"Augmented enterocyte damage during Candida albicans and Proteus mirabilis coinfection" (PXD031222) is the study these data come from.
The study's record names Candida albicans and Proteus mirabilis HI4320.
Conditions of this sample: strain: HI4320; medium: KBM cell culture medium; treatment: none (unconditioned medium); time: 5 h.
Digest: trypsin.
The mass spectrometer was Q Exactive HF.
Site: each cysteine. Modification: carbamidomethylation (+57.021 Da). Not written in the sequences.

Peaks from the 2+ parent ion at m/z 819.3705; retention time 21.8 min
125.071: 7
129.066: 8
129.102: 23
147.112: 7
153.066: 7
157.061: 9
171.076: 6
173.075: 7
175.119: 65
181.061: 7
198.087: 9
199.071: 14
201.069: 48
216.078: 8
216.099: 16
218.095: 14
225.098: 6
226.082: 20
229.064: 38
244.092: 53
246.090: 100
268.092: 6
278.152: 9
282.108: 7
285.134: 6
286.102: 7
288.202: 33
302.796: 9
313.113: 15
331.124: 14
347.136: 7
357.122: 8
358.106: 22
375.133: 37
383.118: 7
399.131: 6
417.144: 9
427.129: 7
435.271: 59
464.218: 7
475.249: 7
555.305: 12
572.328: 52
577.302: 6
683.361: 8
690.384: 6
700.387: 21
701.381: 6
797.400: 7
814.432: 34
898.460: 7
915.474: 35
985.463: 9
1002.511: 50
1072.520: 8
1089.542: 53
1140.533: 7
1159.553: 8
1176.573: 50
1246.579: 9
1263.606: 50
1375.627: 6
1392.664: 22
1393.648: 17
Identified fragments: [(175.119, "y1 +R"), (288.202, "y2 +I"), (435.271, "y3 +F"), (572.328, "y4 +H"), (700.387, "y5 +Q"), (814.432, "y6 +N"), (915.474, "y7 +T"), (1002.511, "y8 +S"), (1089.542, "y9 +S"), (1176.573, "y10 +S"), (1263.606, "y11 +S"), (246.090, "b2 +MN"), (375.133, "b3 +E"), (555.305, "y4-NH3"), (683.361, "y5-NH3"), (797.400, "y6-NH3"), (898.460, "y7-NH3"), (1072.520, "y9-NH3"), (1159.553, "y10-NH3"), (1246.579, "y11-NH3"), (1375.627, "y12-NH3"), (229.064, "b2-NH3"), (357.122, "b3-H2O"), (358.106, "b3-NH3"), (218.095, "a2"), (347.136, "a3"), (198.087, "internal TN-H2O"), (216.099, "internal TN"), (226.082, "internal NE-H2O"), (244.092, "internal NE"), (285.134, "internal HF"), (313.113, "internal NES-H2O"), (331.124, "internal NES")]
Suggested sequence: MNESSSSTNQHFIR (99%)
Mass error: +0.0 ppm
Cleavages seen: 12 of 13
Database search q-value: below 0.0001
Neutral mass: 1636.726 Da